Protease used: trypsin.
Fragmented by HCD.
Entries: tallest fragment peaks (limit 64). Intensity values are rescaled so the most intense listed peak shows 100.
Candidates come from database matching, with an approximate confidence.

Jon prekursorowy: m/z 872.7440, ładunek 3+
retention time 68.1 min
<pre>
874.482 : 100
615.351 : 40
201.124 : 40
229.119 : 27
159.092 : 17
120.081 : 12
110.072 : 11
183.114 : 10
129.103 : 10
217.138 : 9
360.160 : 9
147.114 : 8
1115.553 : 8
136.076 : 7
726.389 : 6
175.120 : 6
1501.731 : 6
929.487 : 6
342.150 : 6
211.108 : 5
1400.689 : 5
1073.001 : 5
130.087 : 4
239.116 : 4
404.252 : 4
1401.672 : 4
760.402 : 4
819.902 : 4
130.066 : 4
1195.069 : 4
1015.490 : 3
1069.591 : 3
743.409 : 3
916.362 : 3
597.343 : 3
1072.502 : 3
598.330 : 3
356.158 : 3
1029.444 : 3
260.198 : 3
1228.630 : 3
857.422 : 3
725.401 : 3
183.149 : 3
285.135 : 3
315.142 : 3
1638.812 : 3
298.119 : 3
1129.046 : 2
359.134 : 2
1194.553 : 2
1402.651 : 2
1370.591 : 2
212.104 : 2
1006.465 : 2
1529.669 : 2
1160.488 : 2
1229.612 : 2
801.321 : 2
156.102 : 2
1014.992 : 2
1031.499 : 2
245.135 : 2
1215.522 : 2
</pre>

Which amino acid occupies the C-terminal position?
Lysine [K].

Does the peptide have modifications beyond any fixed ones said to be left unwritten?
No.

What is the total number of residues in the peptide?
Residues: 23.

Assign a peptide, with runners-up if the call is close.
EVMIDGWFHTGDIGEWQPNGSLK, 99%

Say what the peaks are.
- 147.11: y1 +K
- 260.20: y2 +L
- 404.25: y4 +GS
- 615.35: y6 +PN
- 743.41: y7 +Q
- 929.49: y8 +W
- 1115.55: y10 +GE
- 1228.63: y11 +I
- 1400.69: y13 +GD
- 1501.73: y14 +T
- 819.90: y15(2+) +H
- 1014.99: y18(2+) +GWF
- 1072.50: y19(2+) +D
- 1129.05: y20(2+) +I
- 1194.55: y21(2+) +M
- 229.12: b2 +EV
- 360.16: b3 +M
- 129.10: y1-H2O
- 130.09: y1-NH3
- 597.34: y6-H2O
- 725.40: y7-H2O
- 726.39: y7-NH3
- 1006.47: y18-NH3(2+)
- 211.11: b2-H2O
- 342.15: b3-H2O
- 1370.59: b12-H2O
- 201.12: a2
- 212.10: internal-PN
- 217.14: internal-MI-CO
- 239.12: internal-HT
- 245.14: internal-MI
- 285.14: internal-FH
- 356.16: internal-PNGS
- 359.13: internal-DGW
- 110.07: imm(H)
- 120.08: imm(F)
- 159.09: imm(W)
- 1015.49: y18(2+)+i
- 1073.00: y19(2+)+i

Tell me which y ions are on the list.
y1, y2, y4, y6, y7, y8, y10, y11, y13, y14, y15, y18, y19, y20 and y21.

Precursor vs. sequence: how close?
Against the calculated m/z of 872.7444, the error is -0.5 ppm.

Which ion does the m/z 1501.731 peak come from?
The peak at m/z 1501.731 is the ion y14, which here means the last 14 residues (TGDIGEWQPNGSLK), charge 1+.

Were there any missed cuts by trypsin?
The peptide contains none.